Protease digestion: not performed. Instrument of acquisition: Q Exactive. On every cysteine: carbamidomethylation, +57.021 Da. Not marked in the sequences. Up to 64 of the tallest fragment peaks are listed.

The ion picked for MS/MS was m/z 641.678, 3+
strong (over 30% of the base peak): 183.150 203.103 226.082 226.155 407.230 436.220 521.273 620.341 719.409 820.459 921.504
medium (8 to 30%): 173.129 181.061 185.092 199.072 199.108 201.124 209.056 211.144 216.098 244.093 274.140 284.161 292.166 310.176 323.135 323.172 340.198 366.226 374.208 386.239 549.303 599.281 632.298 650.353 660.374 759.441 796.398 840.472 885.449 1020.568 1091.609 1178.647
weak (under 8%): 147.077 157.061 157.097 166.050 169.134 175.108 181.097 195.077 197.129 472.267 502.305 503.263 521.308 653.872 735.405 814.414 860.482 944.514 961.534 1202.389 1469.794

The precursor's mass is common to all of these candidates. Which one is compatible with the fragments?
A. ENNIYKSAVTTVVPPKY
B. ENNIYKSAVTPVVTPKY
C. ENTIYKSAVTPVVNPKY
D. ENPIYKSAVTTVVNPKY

(D)

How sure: secure, 99%
Marked peaks:
m/z 310.176: y2 +KY
m/z 407.230: y3 +P
m/z 521.273: y4 +N
m/z 620.341: y5 +V
m/z 719.409: y6 +V
m/z 820.459: y7 +T
m/z 921.504: y8 +T
m/z 1020.568: y9 +V
m/z 1091.609: y10 +A
m/z 1178.647: y11 +S
m/z 653.872: y12^2+ +K
m/z 1469.794: y13 +Y
m/z 735.405: y13^2+
m/z 840.472: y15^2+ +PI
m/z 244.093: b2 +EN
m/z 292.166: y2-H2O
m/z 147.077: y2-NH3^2+
m/z 503.263: y4-H2O
m/z 226.082: b2-H2O
m/z 323.135: b3-H2O
m/z 436.220: b4-H2O
m/z 599.281: b5-H2O
m/z 814.414: b7-H2O
m/z 885.449: b8-H2O
m/z 216.098: a2
m/z 173.129: int VT-CO
m/z 175.108: int TT-CO
m/z 183.150: int PI-CO
m/z 185.092: int TT-H2O
m/z 201.124: int VT
m/z 203.103: int TT
m/z 211.144: int PI
m/z 226.155: int PK
m/z 340.198: int NPK
m/z 374.208: int PIY
m/z 386.239: int KSAV
m/z 502.305: int PIYK
m/z 660.374: int PIYKSA